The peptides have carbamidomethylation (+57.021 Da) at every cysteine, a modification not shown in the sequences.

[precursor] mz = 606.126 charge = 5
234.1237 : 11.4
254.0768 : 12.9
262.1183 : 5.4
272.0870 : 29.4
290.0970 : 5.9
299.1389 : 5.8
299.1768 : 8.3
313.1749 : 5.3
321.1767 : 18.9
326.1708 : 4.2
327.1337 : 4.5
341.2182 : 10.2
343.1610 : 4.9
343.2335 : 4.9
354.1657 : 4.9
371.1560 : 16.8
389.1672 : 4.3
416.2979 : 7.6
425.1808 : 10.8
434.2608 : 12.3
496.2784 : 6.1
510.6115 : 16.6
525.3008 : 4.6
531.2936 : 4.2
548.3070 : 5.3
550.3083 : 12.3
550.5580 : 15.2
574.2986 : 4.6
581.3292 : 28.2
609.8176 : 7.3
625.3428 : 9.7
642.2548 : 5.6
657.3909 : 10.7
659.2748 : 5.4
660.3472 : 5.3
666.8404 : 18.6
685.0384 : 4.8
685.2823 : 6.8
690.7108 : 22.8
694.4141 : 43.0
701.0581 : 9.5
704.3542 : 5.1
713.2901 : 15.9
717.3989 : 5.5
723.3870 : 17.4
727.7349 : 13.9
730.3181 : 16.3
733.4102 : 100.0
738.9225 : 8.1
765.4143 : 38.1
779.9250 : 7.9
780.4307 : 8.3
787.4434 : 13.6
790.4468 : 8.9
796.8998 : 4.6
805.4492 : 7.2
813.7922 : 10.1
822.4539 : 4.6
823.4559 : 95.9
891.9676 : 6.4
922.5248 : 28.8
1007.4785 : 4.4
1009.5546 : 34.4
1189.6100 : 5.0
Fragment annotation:
ion	m/z
y3 +LRK	416.2979
y11++	657.3909
y12++ +Y	738.9225
y13++ +P	787.4434
y13+++	525.3008
y18+++	701.0581
y19+++ +P	733.4102
y22+++ +AAV	813.7922
b2 +NF	262.1183
b3 +Y	425.1808
b5 +YA	659.2748
b6 +A	730.3181
b5-NH3	642.2548
b6-NH3	713.2901
a2	234.1237
internal-PSARNV	625.3428
Candidate: NFYYAAVPSARNVPYGNIQSRLELRK (90%)
Formula: C137H212N40O38 | Protein: Polypeptide N-acetylgalactosaminyltransferase 2 (GALNT2, Q10471) | Taxon: Homo sapiens | Precursor neutral mass: 3025.594 Da

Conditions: The sample was taken from Homo sapiens. Experimental condition: strain: U2OS; treatment: hydroxyurea; time: 2 h; extract: His10-SUMO-2 conjugate purification (denaturing). Proteins were digested with trypsin. For these spectra the fragmentation method was HCD.